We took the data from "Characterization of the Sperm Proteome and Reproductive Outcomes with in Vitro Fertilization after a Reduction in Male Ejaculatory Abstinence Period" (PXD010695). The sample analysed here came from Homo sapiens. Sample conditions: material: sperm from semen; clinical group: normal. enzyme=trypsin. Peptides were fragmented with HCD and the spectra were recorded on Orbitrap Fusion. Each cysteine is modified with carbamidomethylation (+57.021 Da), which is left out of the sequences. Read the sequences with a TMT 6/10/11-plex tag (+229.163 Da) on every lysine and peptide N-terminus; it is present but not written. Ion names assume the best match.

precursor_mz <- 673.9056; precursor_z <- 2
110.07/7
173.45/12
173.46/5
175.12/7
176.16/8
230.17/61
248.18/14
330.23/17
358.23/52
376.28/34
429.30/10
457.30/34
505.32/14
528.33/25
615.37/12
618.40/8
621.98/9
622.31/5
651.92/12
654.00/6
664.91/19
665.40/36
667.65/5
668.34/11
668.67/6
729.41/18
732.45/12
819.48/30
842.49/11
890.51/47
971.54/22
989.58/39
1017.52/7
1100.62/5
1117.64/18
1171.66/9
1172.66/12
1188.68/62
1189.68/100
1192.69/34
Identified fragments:
mz,ion
376.28,y1 +K
505.32,y2 +E
618.40,y3 +L
732.45,y4 +N
819.48,y5 +S
890.51,y6 +A
989.58,y7 +V
358.23,b1 +Q
457.30,b2 +V
528.33,b3 +A
615.37,b4 +S
729.41,b5 +N
842.49,b6 +L
971.54,b7 +E
330.23,a1
429.30,a2
664.91,precursor-H2O++
665.40,precursor-NH3++
230.17,cleaved tag
First choice: QVASNLEK
Certainty: 0.99
Could also be: n/a
PTMs: only the fixed ones
Elemental formula: C53[13C]8H105N13[15N]2O18
Monoisotopic mass: 1345.7971 Da
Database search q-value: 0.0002
Protein match: Myosin-10 (MYH10, P35580)
Location: 1441-1448
Measured neutral mass: 1345.797 Da
Order not shown by the fragments: none